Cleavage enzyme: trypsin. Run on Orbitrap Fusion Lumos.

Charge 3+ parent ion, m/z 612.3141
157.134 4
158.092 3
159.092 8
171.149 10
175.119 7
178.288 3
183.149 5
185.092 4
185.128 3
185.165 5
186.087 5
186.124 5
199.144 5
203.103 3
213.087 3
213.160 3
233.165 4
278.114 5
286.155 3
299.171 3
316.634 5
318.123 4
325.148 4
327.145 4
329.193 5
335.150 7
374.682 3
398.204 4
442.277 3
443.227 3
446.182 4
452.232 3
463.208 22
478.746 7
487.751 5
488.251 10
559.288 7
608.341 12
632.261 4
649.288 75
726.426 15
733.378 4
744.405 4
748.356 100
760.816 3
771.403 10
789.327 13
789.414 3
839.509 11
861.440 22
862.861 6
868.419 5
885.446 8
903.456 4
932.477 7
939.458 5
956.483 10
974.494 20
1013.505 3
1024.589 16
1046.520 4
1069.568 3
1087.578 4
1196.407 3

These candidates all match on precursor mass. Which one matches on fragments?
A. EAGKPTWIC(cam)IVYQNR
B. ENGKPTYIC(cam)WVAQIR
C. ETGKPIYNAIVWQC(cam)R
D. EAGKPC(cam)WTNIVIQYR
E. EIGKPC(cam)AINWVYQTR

Candidate C.

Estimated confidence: near certain, 99%
Marked peaks: 157.134: internal AI-CO, 158.092: y(1)-NH3, 159.092: immonium W, 175.119: y(1), 185.128: internal AI, 185.165: internal IV-CO, 186.087: internal NA, 186.124: internal GK, 203.103: a(2), 213.087: b(2)-H2O, 213.160: internal IV, 278.114: internal YN, 286.155: internal VW, 299.171: internal NAI, 316.634: y(4)-NH3++, 318.123: y(2)-NH3, 325.148: y(4)++, 335.150: y(2), 374.682: y(5)++, 398.204: b(4)-H2O, 443.227: b(8)-H2O++, 446.182: y(3)-NH3, 452.232: b(8)++, 463.208: y(3), 478.746: b(9)-H2O++, 487.751: b(9)++, 488.251: internal PIYN, 559.288: internal PIYNA, 608.341: b(6)-H2O, 632.261: y(4)-NH3, 649.288: y(4), 748.356: y(5), 771.403: b(7)-H2O, 789.414: b(7), 861.440: y(6), 885.446: b(8)-H2O, 903.456: b(8), 932.477: y(7), 956.483: b(9)-H2O, 974.494: b(9), 1046.520: y(8), 1069.568: b(10)-H2O, 1087.578: b(10)